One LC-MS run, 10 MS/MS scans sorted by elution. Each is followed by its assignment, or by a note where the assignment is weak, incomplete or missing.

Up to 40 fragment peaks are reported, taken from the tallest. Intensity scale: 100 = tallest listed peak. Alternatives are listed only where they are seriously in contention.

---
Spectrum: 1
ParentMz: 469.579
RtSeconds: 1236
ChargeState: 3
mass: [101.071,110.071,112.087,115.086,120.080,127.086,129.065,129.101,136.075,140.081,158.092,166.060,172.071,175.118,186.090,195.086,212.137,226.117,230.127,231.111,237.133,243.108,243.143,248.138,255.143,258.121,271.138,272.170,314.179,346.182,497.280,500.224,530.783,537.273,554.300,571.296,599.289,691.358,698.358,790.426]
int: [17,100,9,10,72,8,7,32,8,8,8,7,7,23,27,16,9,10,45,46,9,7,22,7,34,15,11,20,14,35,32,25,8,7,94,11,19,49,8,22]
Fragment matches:
y1: 175.118
y2: 272.170
y4: 497.280
y5: 554.300
y6: 691.358
y6 2+: 346.182
y7: 790.426
y11 2+: 530.783
y1-NH3: 158.092
y2-NH3: 255.143
y5-NH3: 537.273
b2-H2O: 258.121
b6-H2O: 500.224
b7-H2O: 599.289
b8-H2O: 698.358
a1: 101.071
a2: 248.138
int. AG: 129.065
int. GGG: 172.071
int. HG: 195.086
int. PQ: 226.117
int. VH: 237.133
int. AGGG: 243.108
int. GGGV: 271.138
immonium H: 110.071
immonium R-NH3: 112.087
immonium F: 120.080
Top candidate: QFAGGGVVHGPQPR
Match confidence: 99%
Modified residues: none
Intensity explained: 73%
Protein's organism: Streptomyces coelicolor

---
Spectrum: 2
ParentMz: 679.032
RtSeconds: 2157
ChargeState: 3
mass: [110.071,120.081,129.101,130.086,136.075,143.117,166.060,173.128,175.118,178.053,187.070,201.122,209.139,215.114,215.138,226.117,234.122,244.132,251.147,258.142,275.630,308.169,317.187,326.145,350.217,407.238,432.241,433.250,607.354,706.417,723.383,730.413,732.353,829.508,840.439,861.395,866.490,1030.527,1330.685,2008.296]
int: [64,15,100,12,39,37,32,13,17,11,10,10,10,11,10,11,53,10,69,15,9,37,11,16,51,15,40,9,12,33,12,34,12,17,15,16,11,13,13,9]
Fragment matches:
y1: 175.118
y3: 317.187
y7: 730.413
y10: 1030.527
b2: 251.147
b3: 350.217
b6: 607.354
b7: 706.417
int. VTG: 258.142
immonium H: 110.071
Top candidate: IHVVTGVIE[+57.0215]GENPSTKAAR
Match confidence: 25%
Alternatives: none of these (prob. 75%)

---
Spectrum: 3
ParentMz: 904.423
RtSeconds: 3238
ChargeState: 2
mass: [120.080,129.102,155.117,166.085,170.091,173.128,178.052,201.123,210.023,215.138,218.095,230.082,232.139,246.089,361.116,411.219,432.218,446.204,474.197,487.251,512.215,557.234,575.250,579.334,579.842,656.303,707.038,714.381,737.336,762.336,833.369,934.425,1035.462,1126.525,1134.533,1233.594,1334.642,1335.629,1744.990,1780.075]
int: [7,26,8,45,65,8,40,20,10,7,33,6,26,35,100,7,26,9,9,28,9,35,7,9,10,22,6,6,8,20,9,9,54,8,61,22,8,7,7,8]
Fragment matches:
y2: 232.139
y4: 432.218
y7: 762.336
y8: 833.369
y9: 934.425
y10: 1035.462
y11: 1134.533
y12: 1233.594
y13: 1334.642
b2: 246.089
b3: 361.116
b4: 474.197
b5: 575.250
b5-H2O: 557.234
b6-H2O: 656.303
a2: 218.095
a4: 446.204
int. TV-CO: 173.128
int. TV: 201.123
int. IT: 215.138
Top candidate: [+57.0215]-GMDITVVTTATNDAEGR
Match confidence: 60%
Alternatives: GM[+57.0215]DITVVTTATNDAEGR (prob. 10%); none of these (prob. 30%)
Same sequence; the site is what is uncertain.

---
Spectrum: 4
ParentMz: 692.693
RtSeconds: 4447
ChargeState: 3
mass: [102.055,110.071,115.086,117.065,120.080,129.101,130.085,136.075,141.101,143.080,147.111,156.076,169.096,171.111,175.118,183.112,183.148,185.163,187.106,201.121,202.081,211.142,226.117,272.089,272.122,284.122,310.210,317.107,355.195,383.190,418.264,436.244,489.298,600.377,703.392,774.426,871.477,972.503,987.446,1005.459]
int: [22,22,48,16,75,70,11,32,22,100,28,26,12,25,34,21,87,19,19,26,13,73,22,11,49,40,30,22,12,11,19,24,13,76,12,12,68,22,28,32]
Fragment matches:
y1: 147.111
y4: 418.264
y5: 489.298
y7: 703.392
y8: 774.426
y9: 871.477
y9 2+: 436.244
b2: 202.081
b3: 317.107
b10: 1005.459
y1-H2O: 129.101
y1-NH3: 130.085
y4-NH3 2+: 201.121
b10-H2O: 987.446
a1: 117.065
int. PAD: 284.122
int. PADV: 383.190
immonium F: 120.080
Top candidate: [+57.0215]-SGDAGRLFGSVTPADVASAIK
Match confidence: 35%
Alternatives: none of these (prob. 65%)

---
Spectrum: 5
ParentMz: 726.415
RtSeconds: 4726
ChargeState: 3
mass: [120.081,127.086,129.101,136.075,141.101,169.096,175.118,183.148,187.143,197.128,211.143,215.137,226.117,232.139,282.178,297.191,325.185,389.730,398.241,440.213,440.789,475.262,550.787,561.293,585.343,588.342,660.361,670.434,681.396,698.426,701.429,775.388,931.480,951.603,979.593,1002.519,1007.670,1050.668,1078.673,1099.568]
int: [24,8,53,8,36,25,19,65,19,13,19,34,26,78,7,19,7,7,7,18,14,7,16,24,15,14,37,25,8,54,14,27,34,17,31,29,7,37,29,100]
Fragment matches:
y1: 175.118
y2: 232.139
y5: 561.293
y6: 660.361
y7: 775.388
y9: 931.480
y10: 1002.519
y11: 1099.568
b5: 585.343
b6: 698.426
b7 2+: 398.241
b9: 979.593
b10: 1078.673
b6-NH3: 681.396
b7-NH3 2+: 389.730
a6: 670.434
a9: 951.603
a10: 1050.668
int. PA-CO: 141.101
int. PA: 169.096
int. LP-CO: 183.148
int. TI-CO: 187.143
int. VP: 197.128
int. LP: 211.143
int. TI: 215.137
int. PAG: 226.117
int. PIA: 282.178
int. VPAG: 325.185
int. PAGVD: 440.213
Top candidate: [+43.0058]-SRIGKLPIAVPAGVDVTIDGR
Match confidence: 55%
Alternatives: SRIGK[+43.0058]LPIAVPAGVDVTIDGR (prob. 30%); none of these (prob. 15%)
Same sequence; the site is what is uncertain.

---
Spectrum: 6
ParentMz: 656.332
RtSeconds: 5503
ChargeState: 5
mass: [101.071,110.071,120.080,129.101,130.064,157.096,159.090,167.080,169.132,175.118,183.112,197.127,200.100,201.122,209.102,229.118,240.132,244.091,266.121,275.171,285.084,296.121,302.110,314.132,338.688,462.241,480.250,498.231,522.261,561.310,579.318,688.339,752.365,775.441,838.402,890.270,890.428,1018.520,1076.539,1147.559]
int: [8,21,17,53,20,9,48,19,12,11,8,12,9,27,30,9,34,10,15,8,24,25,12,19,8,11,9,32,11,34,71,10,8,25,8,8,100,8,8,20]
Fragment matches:
y1: 175.118
y4: 522.261
y8: 890.428
y9: 1018.520
y10: 1147.559
y12 2+: 688.339
y13 2+: 752.365
y15 2+: 838.402
b2: 209.102
b3: 266.121
b5: 480.250
b6: 579.318
b7 2+: 338.688
b8: 775.441
b10: 1076.539
b5-H2O: 462.241
b6-H2O: 561.310
int. VP-CO: 169.132
int. TV-H2O: 183.112
int. VP: 197.127
int. AQ: 200.100
int. TV: 201.122
int. DL: 229.118
int. PAA: 240.132
int. QD: 244.091
int. PSE-H2O: 296.121
int. WD: 302.110
int. PSE: 314.132
int. PVWD: 498.231
immonium Q: 101.071
immonium H: 110.071
immonium F: 120.080
immonium W: 159.090
Top candidate: AHGLTVPVWDLPSEVTAQDIEKPAAEFAER with an M+1 precursor
Match confidence: 99%
Modified residues: none
Intensity explained: 83%
Protein's organism: Streptomyces coelicolor

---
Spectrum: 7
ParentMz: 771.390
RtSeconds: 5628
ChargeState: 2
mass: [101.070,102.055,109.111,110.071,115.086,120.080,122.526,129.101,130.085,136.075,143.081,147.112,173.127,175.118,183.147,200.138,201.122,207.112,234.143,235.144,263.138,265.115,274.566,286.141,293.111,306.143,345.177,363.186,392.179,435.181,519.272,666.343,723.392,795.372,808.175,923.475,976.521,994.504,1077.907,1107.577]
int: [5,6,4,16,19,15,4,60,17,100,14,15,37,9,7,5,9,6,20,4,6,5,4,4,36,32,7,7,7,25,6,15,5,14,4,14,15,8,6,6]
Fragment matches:
y1: 147.112
y2: 234.143
y3: 363.186
y5: 519.272
y6: 666.343
y7: 795.372
y8: 923.475
y9: 994.504
y10: 1107.577
b1: 143.081
b2: 306.143
b3: 435.181
y1-H2O: 129.101
y1-NH3: 130.085
y3-H2O: 345.177
y9-H2O: 976.521
a1: 115.086
int. AK: 200.138
int. YE-CO: 265.115
int. YE: 293.111
immonium E: 102.055
immonium F: 120.080
immonium Y: 136.075
y2 isotope: 235.144
Top candidate: [+43.0058]-VYELAKEFGVESK
Match confidence: 90%
Modified residues: carbamylation on the N-terminus
Intensity explained: 78%
Protein's organism: Streptomyces coelicolor

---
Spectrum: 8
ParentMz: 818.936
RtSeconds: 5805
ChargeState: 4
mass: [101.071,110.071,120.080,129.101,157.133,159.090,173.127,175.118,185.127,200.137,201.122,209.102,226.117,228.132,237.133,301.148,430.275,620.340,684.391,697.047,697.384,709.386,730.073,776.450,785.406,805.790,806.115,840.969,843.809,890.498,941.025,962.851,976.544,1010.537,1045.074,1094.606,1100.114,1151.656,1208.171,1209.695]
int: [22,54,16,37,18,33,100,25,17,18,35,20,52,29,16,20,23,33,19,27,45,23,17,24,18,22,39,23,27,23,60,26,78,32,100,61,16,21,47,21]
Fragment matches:
y1: 175.118
y4: 430.275
y7: 785.406
y11 2+: 620.340
y12 2+: 684.391
y14 2+: 776.450
y15 2+: 840.969
y16 2+: 890.498
y17 2+: 941.025
y18 2+: 976.544
y19 2+: 1045.074
y19 3+: 697.047
y20 2+: 1094.606
y20 3+: 730.073
y22 2+: 1208.171
y22 3+: 805.790
y28 3+: 1010.537
b3: 301.148
b2-H2O: 226.117
int. AL-CO: 157.133
int. TV-CO: 173.127
int. AL: 185.127
int. IN-CO: 200.137
int. TV: 201.122
int. HA: 209.102
int. IN: 228.132
int. VH: 237.133
immonium Q: 101.071
immonium H: 110.071
y19 3+ isotope: 697.384
Top candidate: [+43.0058]-SLGSDNQINIVHATVEALKGLQRPEEIAAR
Match confidence: 65%
Alternatives: none of these (prob. 35%)

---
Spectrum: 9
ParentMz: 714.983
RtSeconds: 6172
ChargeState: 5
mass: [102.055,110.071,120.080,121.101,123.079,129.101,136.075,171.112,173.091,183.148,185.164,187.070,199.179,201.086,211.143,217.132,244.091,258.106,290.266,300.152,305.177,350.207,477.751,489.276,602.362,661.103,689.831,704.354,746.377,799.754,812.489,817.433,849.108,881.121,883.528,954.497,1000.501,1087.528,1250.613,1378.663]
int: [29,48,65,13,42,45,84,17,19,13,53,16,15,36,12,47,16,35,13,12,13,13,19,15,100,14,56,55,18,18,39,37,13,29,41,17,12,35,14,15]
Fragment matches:
y3: 305.177
y9: 1000.501
y10: 1087.528
y11: 1250.613
y13: 1378.663
y13 2+: 689.831
y14 2+: 746.377
b5: 489.276
b6: 602.362
b7 2+: 350.207
b8: 812.489
b9: 883.528
y1-H2O: 129.101
int. VA: 171.112
int. AE-CO: 173.091
int. LP-CO: 183.148
int. AD: 187.070
int. AE: 201.086
int. LP: 211.143
int. DAG: 244.091
int. AAD: 258.106
int. VAE: 300.152
immonium E: 102.055
immonium F: 120.080
immonium Y: 136.075
Top candidate: KAAFALPLAEAADAGVVAEGLLLGAYSFDAYKASAK with an M+1 precursor
Match confidence: 90%
Modified residues: none
Intensity explained: 64%
Protein's organism: Streptomyces coelicolor

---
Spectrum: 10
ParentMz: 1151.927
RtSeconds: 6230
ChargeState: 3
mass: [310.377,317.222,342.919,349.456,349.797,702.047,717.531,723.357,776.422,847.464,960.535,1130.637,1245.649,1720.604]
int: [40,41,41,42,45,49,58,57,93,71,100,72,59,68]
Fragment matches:
y7: 776.422
y8: 847.464
y9: 960.535
y11: 1130.637
Top candidate: IAPDLADEDVDAVADLAVELGLDGIIATNTTIAR with an M+3 precursor
Match confidence: 60%
Alternatives: none of these (prob. 40%)

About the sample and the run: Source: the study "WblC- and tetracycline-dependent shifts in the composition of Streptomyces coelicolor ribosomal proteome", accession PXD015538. The sample under study is from Streptomyces coelicolor A3(2). The study tests whether the antibiotic-responsive transcription factor WblC (WhiB7) changes the protein composition of ribosomes during tetracycline stress in Streptomyces coelicolor. 70S ribosome fractions from untreated wild type, tetracycline-treated wild type and tetracycline-treated ΔwblC cells were compared by label-free quantitative proteomics. Sample details: strain: A3(2); material: 70S ribosome fraction; genotype: wblC deletion mutant; treatment: tetracycline; dose: 0.25 µg/ml; time: 2 h. The peptides result from digestion with trypsin. Which instrument and fragmentation? Q Exactive and HCD.